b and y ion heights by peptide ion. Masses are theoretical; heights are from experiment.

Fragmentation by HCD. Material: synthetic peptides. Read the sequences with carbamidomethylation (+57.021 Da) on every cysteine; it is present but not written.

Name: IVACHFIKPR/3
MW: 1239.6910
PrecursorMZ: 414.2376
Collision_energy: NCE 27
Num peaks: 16
175.119 2 y1
213.160 10 b2
272.172 8 y2
330.713 1 y5^2
399.243 26 y6^2
400.267 8 y3
479.258 16 y7^2
513.351 14 y4
514.777 100 y8^2
564.311 61 y9^2
581.286 1 b5
660.419 18 y5
728.355 2 b6
797.478 11 y6
957.509 1 y7
1028.546 1 y8

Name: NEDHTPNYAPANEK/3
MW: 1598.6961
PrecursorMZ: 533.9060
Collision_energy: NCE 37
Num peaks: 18
147.113 7 y1
244.093 7 b2
276.155 7 y2
279.648 23 y5^2
390.198 20 y3
404.665 4 b7^2
461.235 19 y4
486.196 4 b8^2
496.179 6 b4
558.288 100 y5
597.226 24 b5
629.325 14 y6
694.279 2 b6
792.389 3 y7
808.322 28 b7
906.432 1 y8
971.385 5 b8
1003.484 4 y9

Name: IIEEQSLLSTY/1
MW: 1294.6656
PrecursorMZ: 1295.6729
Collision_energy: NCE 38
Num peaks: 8
182.081 7 y1
227.175 100 b2
283.129 6 y2
356.218 57 b3
485.261 32 b4
613.319 9 b5
700.351 21 b6
813.435 2 b7

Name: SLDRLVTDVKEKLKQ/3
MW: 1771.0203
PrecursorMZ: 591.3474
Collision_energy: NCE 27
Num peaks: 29
147.076 37 y1
201.123 2 b2
275.171 6 y2
316.150 1 b3
342.706 1 b6^2
387.248 14 y6^2
388.255 4 y3
436.782 100 y7^2
450.743 4 b8^2
472.251 1 b4
494.295 2 y8^2
500.277 3 b9^2
516.350 6 y4
544.819 4 y9^2
585.336 27 b5
628.846 6 b11^2
645.393 21 y5
684.404 6 b6
692.893 9 b12^2
749.435 20 b13^2
773.488 9 y6
785.452 3 b7
786.459 3 y13^2
813.483 42 b14^2
900.479 67 b8
987.583 1 y8
999.547 13 b9
1088.631 1 y9
1127.642 2 b10

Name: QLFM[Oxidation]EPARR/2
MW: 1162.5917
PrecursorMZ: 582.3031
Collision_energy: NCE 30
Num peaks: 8
175.119 100 y1
242.150 31 b2
250.159 10 y4^2
389.218 17 b3
461.732 36 y7^2
499.310 83 y4
518.274 19 y8^2
989.487 17 b8

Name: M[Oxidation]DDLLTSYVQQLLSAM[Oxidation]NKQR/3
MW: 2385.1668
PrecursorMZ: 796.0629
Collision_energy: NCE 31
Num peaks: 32
175.119 10 y1
263.070 49 b2
303.178 7 y2
378.097 100 b3
382.198 1 y6^2
425.714 4 y7^2
431.272 3 y3
482.256 3 y8^2
491.181 41 b4
538.798 2 y9^2
545.315 6 y4
602.827 5 y10^2
604.265 12 b5
666.856 10 y11^2
692.351 7 y5
705.312 3 b6
716.390 14 y12^2
763.388 13 y6
797.922 13 y13^2
841.438 34 y14^2
850.420 37 y7
891.962 82 y15^2
948.504 48 y16^2
955.408 1 b8
963.504 30 y8
1005.046 14 y17^2
1062.560 9 y18^2
1076.588 15 y9
1120.073 4 y19^2
1204.647 12 y10
1332.705 10 y11
1431.774 2 y12

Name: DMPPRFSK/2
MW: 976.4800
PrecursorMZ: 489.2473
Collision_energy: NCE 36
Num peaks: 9
147.113 19 y1
234.145 1 y2
247.075 5 b2
317.687 5 y5^2
366.214 54 y6^2
381.213 2 y3
537.314 7 y4
634.367 77 y5
731.420 100 y6

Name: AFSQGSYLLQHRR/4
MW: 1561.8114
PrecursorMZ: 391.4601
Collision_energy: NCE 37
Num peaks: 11
175.119 99 y1
219.113 38 b2
298.672 6 y4^2
306.145 5 b3
355.214 98 y5^2
411.756 100 y6^2
468.279 8 y3
493.288 52 y7^2
536.804 9 y8^2
565.315 29 y9^2
596.338 6 y4

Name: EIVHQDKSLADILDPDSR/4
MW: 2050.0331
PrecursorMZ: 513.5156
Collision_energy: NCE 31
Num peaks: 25
175.119 4 y1
237.619 43 y4^2
243.134 7 b2
262.151 72 y2
295.132 5 y5^2
342.202 3 b3
377.178 17 y3
469.241 2 b8^2
474.231 100 y4
479.261 3 b4
525.783 3 b9^2
561.301 7 b10^2
589.258 37 y5
601.307 4 y11^2
607.320 2 b5
618.815 49 b11^2
675.357 16 b12^2
702.342 7 y6
722.347 5 b6
789.412 1 b14^2
850.442 3 b7
937.474 1 b8
1050.558 1 b9
1121.595 2 b10
1236.622 3 b11

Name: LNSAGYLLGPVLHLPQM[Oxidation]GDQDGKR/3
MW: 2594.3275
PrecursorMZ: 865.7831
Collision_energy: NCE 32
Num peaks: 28
175.119 69 y1
228.134 37 b2
303.214 6 y2
315.166 26 b3
360.235 81 y3
386.203 18 b4
443.225 16 b5
574.262 17 y10^2
603.321 45 y5
606.288 17 b6
699.333 20 y12^2
719.372 16 b7
755.875 14 y13^2
775.369 16 y7
832.456 33 b8
853.936 30 y15^2
882.446 84 y16^2
889.478 9 b9
938.989 61 y17^2
939.501 71 b18^2
995.531 51 y18^2
1077.062 12 y19^2
1105.573 46 y20^2
1141.092 16 y21^2
1147.516 100 y10
1184.608 13 y22^2
1260.600 29 y11
1397.659 20 y12